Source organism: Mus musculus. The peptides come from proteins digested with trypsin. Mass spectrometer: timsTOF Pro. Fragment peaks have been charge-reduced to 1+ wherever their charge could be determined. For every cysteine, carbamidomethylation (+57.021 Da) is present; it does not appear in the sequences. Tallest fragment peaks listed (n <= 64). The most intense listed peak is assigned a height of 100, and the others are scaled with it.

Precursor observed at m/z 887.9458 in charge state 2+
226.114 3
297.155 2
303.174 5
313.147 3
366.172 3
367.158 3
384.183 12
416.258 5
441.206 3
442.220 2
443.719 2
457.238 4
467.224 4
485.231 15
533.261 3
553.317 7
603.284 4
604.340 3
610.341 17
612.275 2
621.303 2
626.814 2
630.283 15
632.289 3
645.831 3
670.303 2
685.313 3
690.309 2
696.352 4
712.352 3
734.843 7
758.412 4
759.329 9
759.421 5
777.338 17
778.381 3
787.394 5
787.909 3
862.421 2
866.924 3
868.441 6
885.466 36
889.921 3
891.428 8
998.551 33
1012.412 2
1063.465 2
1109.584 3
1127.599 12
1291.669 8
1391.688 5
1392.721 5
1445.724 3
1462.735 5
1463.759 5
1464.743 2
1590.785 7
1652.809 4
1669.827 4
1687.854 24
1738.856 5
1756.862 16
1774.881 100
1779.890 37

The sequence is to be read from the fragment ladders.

The precursor, m/z 887.9458 with charge state 2+, has neutral mass 1773.877 Da.

y ions read from the C-terminal end; the starting point is water plus a proton (19.018):
y2 303.174: +284.156 = perhaps Q + R (order unknown)
y3 416.258: +113.084 = L/I
y4 553.317: +137.059 = H
y5 610.341: +57.024 = G
y7 885.466: +275.125 = perhaps F + Q, or K + M(+15.99) (order unknown)
y8 998.551: +113.085 = L/I
y9 1127.599: +129.048 = E
y? 1462.735: +335.136 = a stretch that the mass alone does not identify
y? 1590.785: +128.050 = Q
y? 1687.854: +97.069 = P
What is left from the last y ion to MH+: 87.03 = S

b fragments, read from the N-terminus, starting with one proton (1.007):
b? 313.147: +312.140 = a stretch that the mass alone does not identify
b? 384.183: +71.036 = A
b? 485.231: +101.048 = T
b? 777.338: +292.107 = perhaps E + Y (order unknown)

From b 485.231, y 1127.599 and the neutral mass: 163.06 = Y

Partial sequence: SPQATYEL[gap 275.125]GHL[gap 284.156]. Mass does not tell L from I, so L stands for either.

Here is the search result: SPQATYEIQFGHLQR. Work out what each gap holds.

QF accounts for the 275.125 gap (calc. 275.127).
QR accounts for the 284.156 gap (calc. 284.160).
Whole peptide: calculated 1773.880 Da, measured 1773.877.

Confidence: confident
Peak labels: 297.155 (int. PQA), 303.174 (y2), 313.147 (b3), 366.172 (b4-H2O), 367.158 (b4-NH3), 384.183 (b4), 416.258 (y3), 457.238 (a5), 467.224 (b5-H2O), 485.231 (b5), 553.317 (y4), 610.341 (y5), 630.283 (b6-H2O), 645.831 (y10 2+), 690.309 (int. PQATYE), 696.352 (y11 2+), 759.329 (b7-H2O), 777.338 (b7), 787.394 (y13-NH3 2+), 868.441 (y7-NH3), 885.466 (y7), 998.551 (y8), 1109.584 (y9-H2O), 1127.599 (y9), 1391.688 (y11), 1445.724 (y12-NH3), 1462.735 (y12), 1590.785 (y13), 1669.827 (y14-H2O), 1687.854 (y14), 1774.881 (parent)